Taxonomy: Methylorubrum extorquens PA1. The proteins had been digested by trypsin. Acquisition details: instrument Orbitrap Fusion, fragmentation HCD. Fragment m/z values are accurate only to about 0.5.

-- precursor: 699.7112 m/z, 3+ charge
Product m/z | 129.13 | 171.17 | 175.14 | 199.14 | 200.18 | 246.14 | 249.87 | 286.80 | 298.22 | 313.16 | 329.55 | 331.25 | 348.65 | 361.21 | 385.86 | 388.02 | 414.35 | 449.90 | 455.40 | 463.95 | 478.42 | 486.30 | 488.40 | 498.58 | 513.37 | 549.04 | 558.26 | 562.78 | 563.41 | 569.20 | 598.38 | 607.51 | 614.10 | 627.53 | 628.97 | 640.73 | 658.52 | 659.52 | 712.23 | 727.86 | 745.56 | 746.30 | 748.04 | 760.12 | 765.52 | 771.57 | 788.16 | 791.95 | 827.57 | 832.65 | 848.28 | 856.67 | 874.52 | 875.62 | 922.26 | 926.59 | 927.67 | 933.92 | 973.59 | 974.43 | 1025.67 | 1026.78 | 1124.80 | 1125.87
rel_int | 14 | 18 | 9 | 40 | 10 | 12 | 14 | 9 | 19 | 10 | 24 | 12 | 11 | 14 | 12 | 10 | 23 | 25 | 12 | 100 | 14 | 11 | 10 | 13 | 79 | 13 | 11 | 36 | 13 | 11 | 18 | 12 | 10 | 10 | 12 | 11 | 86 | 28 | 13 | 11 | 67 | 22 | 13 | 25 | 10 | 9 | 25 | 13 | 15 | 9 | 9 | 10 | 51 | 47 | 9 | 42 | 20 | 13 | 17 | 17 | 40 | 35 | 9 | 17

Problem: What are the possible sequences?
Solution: {"ASSNKPELVVVVESPVSEAR": "very high, 99%"}

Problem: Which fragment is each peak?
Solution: {"y1": 175.14, "b3 or y2": 246.14, "b8++": 414.35, "b9++": 463.95, "b5": 488.40, "b10++": 513.37, "b11++": 562.78, "y6": 658.52, "y6 iso1": 659.52, "y7": 745.56, "b15-H2O++": 760.12, "b8": 827.57, "y8": 874.52, "y9": 973.59, "b10": 1025.67, "b11": 1124.80}